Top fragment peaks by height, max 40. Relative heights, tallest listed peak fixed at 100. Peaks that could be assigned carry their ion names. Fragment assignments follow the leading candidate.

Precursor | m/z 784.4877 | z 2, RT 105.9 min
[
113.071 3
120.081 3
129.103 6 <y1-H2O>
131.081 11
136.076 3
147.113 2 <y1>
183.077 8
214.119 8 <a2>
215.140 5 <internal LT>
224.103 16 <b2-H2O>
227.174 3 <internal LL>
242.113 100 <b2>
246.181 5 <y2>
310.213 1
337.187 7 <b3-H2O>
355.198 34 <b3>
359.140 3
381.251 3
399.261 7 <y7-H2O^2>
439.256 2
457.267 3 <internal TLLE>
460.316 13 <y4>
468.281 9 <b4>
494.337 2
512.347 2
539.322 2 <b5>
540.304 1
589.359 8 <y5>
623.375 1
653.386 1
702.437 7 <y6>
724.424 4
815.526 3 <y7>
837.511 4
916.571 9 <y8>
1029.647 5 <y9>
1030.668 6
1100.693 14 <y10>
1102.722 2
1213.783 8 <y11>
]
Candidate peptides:
1) (ac)-AQLLALTLLETIVK (prob. 85%)
Formula: C73H130N16O21
Calculated monoisotopic mass: 1566.9596 Da
Precursor error: +0.8 ppm
Matched intensity: 81%
Bonds covered: 11 of 13
Order not fixed by the main ion series: A1-Q2, T11-I12

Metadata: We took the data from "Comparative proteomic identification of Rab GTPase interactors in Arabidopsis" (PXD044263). Taxon: Arabidopsis thaliana. The enzyme used for digestion was trypsin. MS used: Q Exactive.